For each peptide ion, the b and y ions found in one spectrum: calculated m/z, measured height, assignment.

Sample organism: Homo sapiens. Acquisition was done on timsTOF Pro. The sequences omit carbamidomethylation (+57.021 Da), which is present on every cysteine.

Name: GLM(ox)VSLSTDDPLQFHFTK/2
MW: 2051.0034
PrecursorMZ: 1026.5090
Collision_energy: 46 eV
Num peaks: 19
248.160 31 y2
318.148 39 b3
395.229 47 y3
417.217 43 b4
504.249 100 b5
532.288 59 y4
617.333 47 b6
679.356 47 y5
704.365 48 b7
805.412 21 b8
807.415 36 y6
920.439 7 b9
1017.552 99 y8
1035.466 14 b10
1132.579 24 y9
1247.605 24 y10
1348.653 14 y11
1373.662 17 b13
1435.685 41 y12

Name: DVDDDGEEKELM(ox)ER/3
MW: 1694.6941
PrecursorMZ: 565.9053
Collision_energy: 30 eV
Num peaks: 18
215.103 27 b2
304.162 43 y2
411.213 24 y6(2+)
445.157 15 b4
451.197 36 y3
475.734 25 y7(2+)
540.255 23 y8(2+)
564.281 31 y4
568.766 52 y9(2+)
626.280 40 y10(2+)
683.793 34 y11(2+)
693.324 41 y5
741.307 100 y12(2+)
821.419 12 y6
950.461 8 y7
1079.504 3 y8
1136.525 10 y9
1251.552 13 y10

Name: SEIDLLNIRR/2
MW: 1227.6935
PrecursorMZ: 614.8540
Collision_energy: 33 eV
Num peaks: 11
217.082 18 b2
330.166 16 b3
445.193 100 b4
558.277 46 b5
558.347 16 y4
671.431 44 y5
784.515 43 y6
785.404 26 b7
898.488 8 b8
899.542 41 y7
1054.589 51 b9

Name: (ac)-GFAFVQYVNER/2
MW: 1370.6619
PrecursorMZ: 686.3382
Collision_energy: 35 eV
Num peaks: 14
247.108 21 b2
304.162 15 y2
318.145 43 b3
418.204 37 y3
465.213 43 b4
517.273 39 y4
564.282 32 b5
680.336 76 y5
692.340 19 b6
808.395 100 y6
855.404 29 b7
907.463 45 y7
1054.532 29 y8
1125.569 6 y9

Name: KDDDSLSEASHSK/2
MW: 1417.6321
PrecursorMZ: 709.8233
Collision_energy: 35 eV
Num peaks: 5
359.156 89 b3
529.273 72 y5
745.348 63 y7
858.432 100 y8
1175.517 19 y11

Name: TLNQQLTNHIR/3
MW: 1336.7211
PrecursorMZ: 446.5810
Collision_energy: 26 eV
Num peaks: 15
270.156 23 y4(2+)
288.203 24 y2
329.182 16 b3
377.222 28 y6(2+)
425.262 36 y3
441.251 12 y7(2+)
505.281 25 y8(2+)
539.305 48 y4
562.302 45 y9(2+)
585.299 69 b5
640.353 100 y5
753.437 56 y6
881.495 62 y7
1009.554 12 y8
1123.597 19 y9

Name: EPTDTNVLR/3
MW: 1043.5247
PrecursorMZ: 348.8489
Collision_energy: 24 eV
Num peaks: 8
227.103 44 b2
301.685 46 y5(2+)
328.150 19 b3
443.177 27 b4
501.314 45 y4
602.362 100 y5
717.389 65 y6
818.437 19 y7

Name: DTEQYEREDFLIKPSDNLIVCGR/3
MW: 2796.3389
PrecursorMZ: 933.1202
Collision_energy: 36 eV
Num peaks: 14
491.239 28 y4
565.785 100 y10(2+)
604.324 11 y5
629.832 49 y11(2+)
717.408 54 y6
770.352 92 b12(2+)
816.451 15 y14(2+)
873.964 68 y15(2+)
882.926 54 b14(2+)
926.442 79 b15(2+)
946.477 72 y8
1033.510 26 y9
1166.460 35 b9
1426.612 12 b11

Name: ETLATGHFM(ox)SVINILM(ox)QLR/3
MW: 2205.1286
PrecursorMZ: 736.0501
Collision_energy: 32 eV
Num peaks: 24
344.182 22 b3
415.219 27 b4
416.262 31 y3
452.258 40 y7(2+)
508.800 35 y8(2+)
546.245 28 b10(2+)
563.297 69 y4
595.779 38 b11(2+)
652.321 55 b12(2+)
675.368 53 y11(2+)
676.381 100 y5
710.347 41 b7
765.885 32 b14(2+)
789.465 55 y6
845.942 41 y14(2+)
896.466 51 y15(2+)
903.508 52 y7
931.984 42 y16(2+)
988.526 86 y17(2+)
1016.592 14 y8
1091.483 22 b10
1190.551 23 b11
1202.693 27 y10
1530.762 24 b14

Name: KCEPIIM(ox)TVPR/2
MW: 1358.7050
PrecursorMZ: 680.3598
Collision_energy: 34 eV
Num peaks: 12
272.172 38 y2
289.133 25 b2
418.175 100 b3
472.288 39 y4
619.323 62 y5
628.312 41 b5
732.407 44 y6
741.396 33 b6
888.432 32 b7
942.544 49 y8
1071.587 54 y9
1231.617 18 y10

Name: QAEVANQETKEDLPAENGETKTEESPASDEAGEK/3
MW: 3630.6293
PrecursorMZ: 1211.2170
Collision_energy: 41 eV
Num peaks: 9
533.257 96 y5
741.353 53 b7
939.914 44 y18(2+)
1027.469 49 b19(2+)
1088.480 70 y21(2+)
1119.480 38 y11
1145.022 100 y22(2+)
1567.200 47 y29(2+)
1602.719 36 y30(2+)

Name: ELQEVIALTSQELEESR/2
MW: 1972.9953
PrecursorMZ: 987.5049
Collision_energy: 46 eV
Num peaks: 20
262.151 14 y2
371.193 25 b3
391.194 17 y3
500.235 100 b4
520.236 33 y4
599.304 99 b5
633.320 31 y5
712.388 17 b6
762.363 35 y6
783.425 48 b7
890.421 18 y7
896.509 21 b8
977.453 25 y8
997.556 20 b9
1078.501 44 y9
1084.589 15 b10
1191.585 47 y10
1262.622 49 y11
1375.706 24 y12
1474.775 6 y13

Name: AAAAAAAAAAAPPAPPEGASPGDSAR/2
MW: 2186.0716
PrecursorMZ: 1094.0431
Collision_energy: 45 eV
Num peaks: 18
285.156 25 b4
356.193 49 b5
427.230 24 b6
498.267 67 b7
569.304 71 b8
602.289 60 y6
640.341 49 b9
689.321 29 y7
711.378 71 b10
782.416 100 b11
879.468 22 b12
1047.558 16 b14
1140.528 30 y12
1308.618 27 y14
1370.706 17 b17
1405.671 38 y15
1476.708 14 y16
1618.782 23 y18